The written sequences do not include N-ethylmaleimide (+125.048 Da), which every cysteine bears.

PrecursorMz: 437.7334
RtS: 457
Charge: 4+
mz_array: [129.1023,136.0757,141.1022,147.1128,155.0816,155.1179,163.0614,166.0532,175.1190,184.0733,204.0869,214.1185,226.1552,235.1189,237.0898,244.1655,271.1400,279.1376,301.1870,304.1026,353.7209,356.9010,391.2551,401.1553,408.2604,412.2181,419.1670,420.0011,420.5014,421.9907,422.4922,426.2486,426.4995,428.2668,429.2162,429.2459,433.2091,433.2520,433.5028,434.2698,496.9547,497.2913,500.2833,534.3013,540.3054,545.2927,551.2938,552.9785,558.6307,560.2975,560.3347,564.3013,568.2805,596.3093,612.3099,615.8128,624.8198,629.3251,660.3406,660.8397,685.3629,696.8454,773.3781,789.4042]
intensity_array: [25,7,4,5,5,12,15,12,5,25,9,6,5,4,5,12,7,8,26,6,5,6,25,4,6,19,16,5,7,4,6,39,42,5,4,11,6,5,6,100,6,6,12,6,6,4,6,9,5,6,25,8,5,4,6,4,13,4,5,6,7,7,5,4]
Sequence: IK[+114.0429]EKPHQGSEAQGPK
How sure: 0.80
Next best: IKEK[+114.0429]PHQGSEAQGPK (confidence 0.15)
The site of the modification is ambiguous.
Protein match: Coiled-coil domain-containing protein 86 (CELE_F53B2.8, Q95QF1) | Protein positions: 127-141 | Species: Caenorhabditis elegans | Observed mass: 1746.904 Da
Marked peaks for the first candidate:
301.1870  y(3)
129.1023  y(1)-H2O
412.2181  y(4)-NH3
624.8198  b(10)++
244.1655  y(2)
500.2833  y(5)
429.2459  y(4)
696.8454  y(13)++
560.2975  b(9)++
551.2938  b(9)-H2O++
660.8397  b(11)++ iso1
147.1128  y(1)
773.3781  y(8)
568.2805  y(11)++
660.3406  b(11)++
226.1552  y(2)-H2O
615.8128  b(10)-H2O++
629.3251  y(6)

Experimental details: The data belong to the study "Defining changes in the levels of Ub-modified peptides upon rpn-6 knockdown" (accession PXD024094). Sample organism: Caenorhabditis elegans. The protease here was trypsin. Instrument used: Q Exactive HF. Fragmentation used: HCD.